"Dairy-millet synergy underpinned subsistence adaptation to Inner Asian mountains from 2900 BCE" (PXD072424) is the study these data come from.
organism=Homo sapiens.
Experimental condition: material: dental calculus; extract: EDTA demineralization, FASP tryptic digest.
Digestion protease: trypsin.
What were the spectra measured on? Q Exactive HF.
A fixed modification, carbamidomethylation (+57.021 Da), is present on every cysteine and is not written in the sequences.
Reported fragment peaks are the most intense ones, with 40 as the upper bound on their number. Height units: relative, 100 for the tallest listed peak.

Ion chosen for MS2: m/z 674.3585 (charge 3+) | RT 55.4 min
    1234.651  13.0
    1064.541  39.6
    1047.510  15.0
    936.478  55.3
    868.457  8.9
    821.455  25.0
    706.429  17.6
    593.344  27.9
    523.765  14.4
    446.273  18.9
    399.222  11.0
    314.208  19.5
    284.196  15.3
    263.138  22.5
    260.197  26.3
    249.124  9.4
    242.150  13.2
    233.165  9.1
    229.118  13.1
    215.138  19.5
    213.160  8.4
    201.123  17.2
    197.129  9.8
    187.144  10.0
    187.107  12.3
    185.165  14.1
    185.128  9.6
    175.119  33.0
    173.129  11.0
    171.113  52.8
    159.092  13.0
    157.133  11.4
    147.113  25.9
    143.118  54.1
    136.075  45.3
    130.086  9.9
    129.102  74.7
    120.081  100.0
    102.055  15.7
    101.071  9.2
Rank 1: AVLDVFEEGTEASAATAVKI
Certainty: 45%
Other candidates: another sequence or form - 55%
Measured neutral mass: 2020.054 Da
Labelled peaks:
ion	m/z
y2	260.197
b2	171.113
b3	284.196
b4	399.222
b19-H2O^2+	936.478
a2	143.118
Imm-E	102.055
Imm-F	120.081